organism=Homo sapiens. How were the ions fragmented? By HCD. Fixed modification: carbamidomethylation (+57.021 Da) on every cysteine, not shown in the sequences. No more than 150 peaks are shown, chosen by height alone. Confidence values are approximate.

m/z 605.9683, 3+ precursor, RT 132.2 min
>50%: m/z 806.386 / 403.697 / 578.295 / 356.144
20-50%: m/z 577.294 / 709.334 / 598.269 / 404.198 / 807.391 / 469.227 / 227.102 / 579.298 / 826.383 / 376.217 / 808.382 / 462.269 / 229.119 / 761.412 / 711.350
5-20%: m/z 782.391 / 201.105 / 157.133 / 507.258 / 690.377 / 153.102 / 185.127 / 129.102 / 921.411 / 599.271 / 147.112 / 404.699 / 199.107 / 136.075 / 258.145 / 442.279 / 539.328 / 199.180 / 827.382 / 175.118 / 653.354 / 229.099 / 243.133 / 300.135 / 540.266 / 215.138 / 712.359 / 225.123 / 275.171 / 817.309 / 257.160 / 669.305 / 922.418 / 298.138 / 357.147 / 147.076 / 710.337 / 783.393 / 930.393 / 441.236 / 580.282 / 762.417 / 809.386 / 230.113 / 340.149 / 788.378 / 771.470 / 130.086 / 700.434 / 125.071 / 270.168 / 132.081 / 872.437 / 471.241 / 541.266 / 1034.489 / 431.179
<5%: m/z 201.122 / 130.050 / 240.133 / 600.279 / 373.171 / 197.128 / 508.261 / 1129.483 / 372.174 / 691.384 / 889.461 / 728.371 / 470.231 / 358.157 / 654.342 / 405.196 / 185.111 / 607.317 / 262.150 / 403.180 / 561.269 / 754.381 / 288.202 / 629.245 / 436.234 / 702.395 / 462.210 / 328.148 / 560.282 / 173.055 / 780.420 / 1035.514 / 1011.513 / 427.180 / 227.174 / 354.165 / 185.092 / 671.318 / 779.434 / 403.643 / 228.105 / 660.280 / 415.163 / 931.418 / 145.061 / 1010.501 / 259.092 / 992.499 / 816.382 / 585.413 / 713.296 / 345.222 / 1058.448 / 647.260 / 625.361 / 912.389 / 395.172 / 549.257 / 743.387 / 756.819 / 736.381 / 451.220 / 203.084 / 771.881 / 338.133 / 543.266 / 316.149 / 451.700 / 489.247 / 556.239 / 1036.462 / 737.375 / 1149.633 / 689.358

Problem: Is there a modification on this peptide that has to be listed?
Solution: No, nothing to report.

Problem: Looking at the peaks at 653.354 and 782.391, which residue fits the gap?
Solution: Spacing 129.037 -> glutamate (E), residue mass 129.043.

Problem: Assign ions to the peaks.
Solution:
806.386	y7
403.697	y7(2+)
578.295	y5
356.144	int(PEE)
709.334	y6
598.269	int(PEELE)
404.198	y7(2+) iso1
807.391	y7 iso1
469.227	int(PEEL)
579.298	y5 iso1
376.217	y3
711.350	int(PEELEL)
782.391	b7
157.133	a2
507.258	y4
185.127	b2
129.102	y1-H2O
921.411	y8
599.271	int(PEELE) iso1
147.112	y1
404.699	y7(2+) iso2
258.145	y2-NH3
653.354	b6
300.135	int(PMA)
540.266	b5
712.359	int(PEELEL) iso1
275.171	y2
257.160	y2-H2O
922.418	y8 iso1
298.138	int(APE)
357.147	int(PEE) iso1
710.337	y6 iso1
783.393	b7 iso1
340.149	int(ELD-H2O)
788.378	y7-H2O
130.086	y1-NH3
471.241	int(LELD)
541.266	b5 iso1
1034.489	y9
431.179	int(PMAM)
600.279	int(PEELE) iso2
508.261	y4 iso1
372.174	int(EEL)
470.231	int(PEEL) iso1
358.157	int(ELD)
561.269	y5-NH3
560.282	y5-H2O
427.180	int(APEE)
354.165	int(EEL-H2O)
660.280	int(PMAMTQ)
415.163	int(DPMA)
1010.501	b9
992.499	b9-H2O
816.382	y14(2+)
338.133	int(PEE-H2O)
489.247	y4-H2O

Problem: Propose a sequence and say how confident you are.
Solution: LAPEELELDPMAMTQK (99%)
Looks chimeric with: DGSGTDHFIQALDSLSR/3 at m/z 606.96, with b2 173.055, y1 175.118, y2 262.150, y4 462.269, y5 577.294, y6 690.377, y7 761.412, b8 817.309, b9 930.393, b10 1058.448, b11 1129.483